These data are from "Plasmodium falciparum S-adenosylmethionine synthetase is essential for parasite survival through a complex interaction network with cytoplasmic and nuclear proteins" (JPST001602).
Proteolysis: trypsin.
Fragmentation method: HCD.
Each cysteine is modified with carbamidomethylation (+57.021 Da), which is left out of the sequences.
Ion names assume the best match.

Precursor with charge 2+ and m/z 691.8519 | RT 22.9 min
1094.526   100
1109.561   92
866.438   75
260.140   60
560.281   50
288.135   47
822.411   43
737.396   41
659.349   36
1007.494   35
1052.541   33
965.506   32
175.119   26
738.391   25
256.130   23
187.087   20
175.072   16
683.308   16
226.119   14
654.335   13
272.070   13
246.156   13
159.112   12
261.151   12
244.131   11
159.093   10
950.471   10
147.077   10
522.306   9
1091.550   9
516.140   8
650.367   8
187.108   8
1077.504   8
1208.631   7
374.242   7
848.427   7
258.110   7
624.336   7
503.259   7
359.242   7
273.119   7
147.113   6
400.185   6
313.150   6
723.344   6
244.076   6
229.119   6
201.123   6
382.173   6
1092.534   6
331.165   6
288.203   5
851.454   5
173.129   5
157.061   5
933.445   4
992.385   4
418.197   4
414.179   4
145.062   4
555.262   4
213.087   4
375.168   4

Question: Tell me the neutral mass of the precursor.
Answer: 1381.689 Da, obtained as 2 × (m/z − 1.00728).

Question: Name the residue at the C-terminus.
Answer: The residue is arginine (R).

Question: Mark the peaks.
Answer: 1109.561 y10 | 866.438 y7 | 737.396 y6 | 1052.541 y9 | 965.506 y8 | 175.119 y1 | 256.130 b3-H2O | 175.072 b2 | 226.119 int. SVG-H2O | 244.131 int. SVG | 147.077 a2 | 522.306 y4 | 1091.550 y10-H2O | 650.367 y5 | 1208.631 y11 | 848.427 y7-H2O | 359.242 y3 | 400.185 b5-H2O | 313.150 b4-H2O | 1092.534 y10-NH3 | 331.165 b4 | 288.203 y2 | 157.061 b2-H2O | 418.197 b5

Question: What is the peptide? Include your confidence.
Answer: SSVGSVESQYAIR
ID confidence: secure
Other contenders: none